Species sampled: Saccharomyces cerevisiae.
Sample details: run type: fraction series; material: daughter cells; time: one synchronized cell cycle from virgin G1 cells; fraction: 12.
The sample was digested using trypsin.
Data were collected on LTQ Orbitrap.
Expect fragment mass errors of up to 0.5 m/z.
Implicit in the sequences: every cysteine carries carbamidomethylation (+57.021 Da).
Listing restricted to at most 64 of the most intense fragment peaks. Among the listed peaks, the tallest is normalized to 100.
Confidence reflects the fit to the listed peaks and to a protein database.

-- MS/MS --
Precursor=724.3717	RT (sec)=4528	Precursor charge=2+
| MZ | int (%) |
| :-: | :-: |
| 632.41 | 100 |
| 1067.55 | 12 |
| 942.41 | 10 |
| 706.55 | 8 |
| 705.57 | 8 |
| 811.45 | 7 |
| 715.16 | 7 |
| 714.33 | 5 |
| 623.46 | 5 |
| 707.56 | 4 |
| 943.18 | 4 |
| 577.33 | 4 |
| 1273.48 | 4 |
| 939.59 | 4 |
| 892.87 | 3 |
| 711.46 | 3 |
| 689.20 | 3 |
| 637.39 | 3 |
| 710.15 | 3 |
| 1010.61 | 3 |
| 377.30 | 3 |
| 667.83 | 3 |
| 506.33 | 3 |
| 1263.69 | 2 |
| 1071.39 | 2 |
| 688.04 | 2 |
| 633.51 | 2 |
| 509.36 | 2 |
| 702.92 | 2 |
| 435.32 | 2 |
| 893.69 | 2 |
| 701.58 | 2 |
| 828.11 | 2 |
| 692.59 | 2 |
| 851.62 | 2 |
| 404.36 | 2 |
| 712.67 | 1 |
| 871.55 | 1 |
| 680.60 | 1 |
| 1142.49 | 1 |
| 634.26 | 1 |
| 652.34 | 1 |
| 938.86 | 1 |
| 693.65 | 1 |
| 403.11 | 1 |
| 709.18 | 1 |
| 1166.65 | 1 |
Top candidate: IAPVGAQSFAEAMR
Assignment confidence: confident
Modifications: none; Formula: C63H102N18O19S; Theoretical neutral mass: 1446.7289 Da; Mass error: -0.1 ppm; Backbone bonds with an ion: 9 of 13; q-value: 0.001
Annotation: 377.30 y3 +AMR | 506.33 y4 +E | 577.33 y5 +A | 811.45 y7 +SF | 939.59 y8 +Q | 1010.61 y9 +A | 1067.55 y10 +G | 1263.69 y12 +PV | 632.41 y12²⁺ | 667.83 y13²⁺ +A | 637.39 b7 | 871.55 b9 +SF | 942.41 b10 +A | 623.46 y12-H2O²⁺ | 706.55 b8-H2O